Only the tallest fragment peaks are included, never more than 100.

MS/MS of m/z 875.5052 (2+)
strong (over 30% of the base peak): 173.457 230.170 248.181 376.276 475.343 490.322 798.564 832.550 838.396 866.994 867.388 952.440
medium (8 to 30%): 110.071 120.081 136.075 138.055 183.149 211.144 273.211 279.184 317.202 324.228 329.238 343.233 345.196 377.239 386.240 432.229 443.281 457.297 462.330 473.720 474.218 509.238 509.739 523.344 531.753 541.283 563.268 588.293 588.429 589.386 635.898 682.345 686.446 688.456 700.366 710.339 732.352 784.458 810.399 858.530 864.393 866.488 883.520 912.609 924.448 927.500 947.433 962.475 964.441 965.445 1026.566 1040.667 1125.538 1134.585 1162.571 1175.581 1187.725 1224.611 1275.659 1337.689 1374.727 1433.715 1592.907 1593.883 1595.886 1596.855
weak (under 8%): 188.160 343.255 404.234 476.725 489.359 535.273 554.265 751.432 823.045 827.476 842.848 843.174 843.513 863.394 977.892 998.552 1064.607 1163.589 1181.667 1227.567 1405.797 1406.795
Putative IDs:
1. [TMT6plex]-DSMFQNPLIVK[TMT6plex] - 99%
PTMs: a TMT 6/10/11-plex tag on the N-terminus and a TMT 6/10/11-plex tag on K11
Bonds covered: 9 of 10
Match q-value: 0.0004
Protein: Cilia- and flagella-associated protein 77 (CFAP77, Q6ZQR2)
Location: 55-65
Observed mass: 1748.996 Da
Order not shown by the fragments: P7-L8
Peak assignments:
376.276  y1
475.343  y2
588.429  y3
798.564  y5
912.609  y6
1040.667  y7
1187.725  y8
1405.797  y10
345.196  b1
432.229  b2
563.268  b3
710.339  b4
838.396  b5
952.440  b6
1162.571  b8
1275.659  b9
1374.727  b10
317.202  a1
404.234  a2
535.273  a3
682.345  a4
810.399  a5
924.448  a6
1134.585  a8
866.488  precursor-H2O(2+)
866.994  precursor-NH3(2+)
324.228  int PLI
120.081  imm(F)
230.170  tag ion
1406.795  y10 iso1

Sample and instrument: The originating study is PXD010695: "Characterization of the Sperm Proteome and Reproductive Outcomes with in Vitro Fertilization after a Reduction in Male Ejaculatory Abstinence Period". organism=Homo sapiens. The proteins were cleaved with trypsin. MS/MS on Orbitrap Fusion, fragmentation by HCD.